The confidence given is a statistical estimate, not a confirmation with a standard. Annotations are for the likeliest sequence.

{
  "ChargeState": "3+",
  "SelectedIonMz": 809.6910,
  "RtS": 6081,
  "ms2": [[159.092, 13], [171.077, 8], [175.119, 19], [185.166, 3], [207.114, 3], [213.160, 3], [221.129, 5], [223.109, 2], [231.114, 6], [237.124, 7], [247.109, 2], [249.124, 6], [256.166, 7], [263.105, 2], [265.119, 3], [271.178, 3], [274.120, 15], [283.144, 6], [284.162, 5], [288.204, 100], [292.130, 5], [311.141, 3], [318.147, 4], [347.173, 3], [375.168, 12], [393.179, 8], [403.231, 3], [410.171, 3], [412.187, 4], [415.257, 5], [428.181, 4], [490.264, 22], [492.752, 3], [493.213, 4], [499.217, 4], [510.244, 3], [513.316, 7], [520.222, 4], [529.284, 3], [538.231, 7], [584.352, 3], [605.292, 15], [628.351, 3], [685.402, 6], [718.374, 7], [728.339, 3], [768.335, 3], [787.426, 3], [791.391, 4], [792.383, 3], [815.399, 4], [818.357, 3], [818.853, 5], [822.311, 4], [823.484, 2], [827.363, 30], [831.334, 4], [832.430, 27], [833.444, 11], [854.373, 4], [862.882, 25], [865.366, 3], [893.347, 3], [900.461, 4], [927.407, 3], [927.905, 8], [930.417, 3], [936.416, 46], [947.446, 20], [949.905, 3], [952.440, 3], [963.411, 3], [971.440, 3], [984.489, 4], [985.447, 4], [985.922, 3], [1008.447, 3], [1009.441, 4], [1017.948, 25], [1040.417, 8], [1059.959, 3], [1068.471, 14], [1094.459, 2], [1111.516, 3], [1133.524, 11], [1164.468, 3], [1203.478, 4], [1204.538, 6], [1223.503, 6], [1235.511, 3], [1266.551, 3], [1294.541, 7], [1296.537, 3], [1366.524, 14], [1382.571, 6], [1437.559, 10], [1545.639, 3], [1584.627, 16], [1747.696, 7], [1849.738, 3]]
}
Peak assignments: 175.119 is y1 +R, 288.204 is y2 +I, 403.231 is y3 +D, 490.264 is y4 +S, 605.292 is y5 +D, 718.374 is y6 +L, 947.446 is y8 +DN, 1133.524 is y9 +W, 827.363 is y14^2, 862.882 is y15^2 +A, 936.416 is y16^2 +F, 1017.948 is y17^2 +Y, 1068.471 is y18^2 +T, 292.130 is b3 +GSF, 393.179 is b4 +T, 1223.503 is b11, 1294.541 is b12 +A, 271.178 is y2-NH3, 237.124 is y4-NH3^2, 815.399 is y7-NH3, 930.417 is y8-NH3, 818.357 is y14-H2O^2, 818.853 is y14-NH3^2, 854.373 is y15-NH3^2, 927.407 is y16-H2O^2, 927.905 is y16-NH3^2, 1009.441 is y17-NH3^2, 1059.959 is y18-NH3^2, 274.120 is b3-H2O, 375.168 is b4-H2O, 538.231 is b5-H2O, 1266.551 is a12, 221.129 is int FT-CO, 231.114 is int FT-H2O, 247.109 is int TY-H2O, 249.124 is int FT, 265.119 is int TY, 283.144 is int YF-CO, 311.141 is int YF, 412.187 is int FTY, 499.217 is int SFTY, 159.092 is W immonium
Proposed sequence: GSFTYFAPSNEAWDNLDSDIR with a sodium ion in place of a proton (+21.982 Da); the site is not settled
Confidence in the match: strong, 90%
Neutral mass: 2426.051 Da

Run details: This one is from Homo sapiens. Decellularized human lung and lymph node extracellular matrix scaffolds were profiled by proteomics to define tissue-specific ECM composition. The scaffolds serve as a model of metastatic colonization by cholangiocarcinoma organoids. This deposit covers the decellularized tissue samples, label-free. Experimental condition: material: decellularized lung tissue. Digest: trypsin. Instrument and fragmentation method: Orbitrap Fusion Lumos, HCD.